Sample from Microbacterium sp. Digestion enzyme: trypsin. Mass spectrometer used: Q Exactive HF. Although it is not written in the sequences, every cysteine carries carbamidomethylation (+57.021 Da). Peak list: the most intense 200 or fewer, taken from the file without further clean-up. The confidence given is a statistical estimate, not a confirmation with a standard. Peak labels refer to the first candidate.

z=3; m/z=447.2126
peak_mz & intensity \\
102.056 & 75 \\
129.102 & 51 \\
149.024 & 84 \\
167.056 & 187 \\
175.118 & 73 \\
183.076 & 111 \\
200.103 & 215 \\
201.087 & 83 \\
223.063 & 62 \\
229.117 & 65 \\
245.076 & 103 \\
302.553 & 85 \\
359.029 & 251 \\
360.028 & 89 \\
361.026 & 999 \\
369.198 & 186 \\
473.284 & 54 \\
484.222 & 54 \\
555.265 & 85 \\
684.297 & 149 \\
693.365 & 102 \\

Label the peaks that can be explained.
102.056 [Imm-E], 175.118 [y1], 183.076 [b2-NH3], 200.103 [b2], 369.198 [y3], 484.222 [y4], 555.265 [y5], 684.297 [y6]

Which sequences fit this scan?
* AQLDEVEADGHR - 99%